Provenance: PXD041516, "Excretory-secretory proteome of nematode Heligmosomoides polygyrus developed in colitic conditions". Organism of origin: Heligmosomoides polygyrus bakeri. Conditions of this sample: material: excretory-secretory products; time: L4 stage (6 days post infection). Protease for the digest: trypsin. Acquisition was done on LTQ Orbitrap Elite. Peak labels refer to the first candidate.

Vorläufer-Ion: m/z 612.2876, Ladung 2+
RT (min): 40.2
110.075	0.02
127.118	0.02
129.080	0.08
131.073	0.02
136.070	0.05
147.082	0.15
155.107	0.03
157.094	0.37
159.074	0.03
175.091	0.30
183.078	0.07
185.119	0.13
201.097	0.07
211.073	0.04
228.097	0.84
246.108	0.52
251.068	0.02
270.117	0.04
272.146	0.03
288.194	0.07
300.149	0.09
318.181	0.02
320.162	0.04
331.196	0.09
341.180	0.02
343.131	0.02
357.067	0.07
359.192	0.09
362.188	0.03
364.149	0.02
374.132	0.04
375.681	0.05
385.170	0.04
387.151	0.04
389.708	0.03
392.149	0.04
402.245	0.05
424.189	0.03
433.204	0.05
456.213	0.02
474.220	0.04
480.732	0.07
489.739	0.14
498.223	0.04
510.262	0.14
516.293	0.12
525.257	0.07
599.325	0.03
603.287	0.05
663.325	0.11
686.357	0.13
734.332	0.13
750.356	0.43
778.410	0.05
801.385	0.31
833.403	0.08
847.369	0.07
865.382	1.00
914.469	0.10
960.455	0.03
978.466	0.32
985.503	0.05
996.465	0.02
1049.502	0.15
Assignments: 402.25: y3 +NIR; 516.29: y4 +N; 663.33: y5 +M[Oxidation]; 750.36: y6 +S; 375.68: y6++; 865.38: y7 +D; 978.47: y8 +L; 489.74: y8++; 1049.50: y9 +A; 525.26: y9++; 246.11: b3 +SSA; 359.19: b4 +L; 474.22: b5 +D; 599.33: y5-CH4SO; 686.36: y6-CH4SO; 801.39: y7-CH4SO; 847.37: y7-H2O; 424.19: y7-H2O++; 914.47: y8-CH4SO; 960.46: y8-H2O; 480.73: y8-H2O++; 985.50: y9-CH4SO; 228.10: b3-H2O; 341.18: b4-H2O; 456.21: b5-H2O; 331.20: a4; 603.29: parent-H2O++
Candidate: SSALDSM[Oxidation]NNIR
How sure: almost certain
Mods: oxidation on M7
Molecular formula: C47H82N16O20S
Share of listed intensity explained: 66%
Cleavages seen: 7 of 10
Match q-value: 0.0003
Taxon: Heligmosomoides polygyrus
Measured neutral mass: 1222.561 Da
Order not shown by the fragments: N9-R11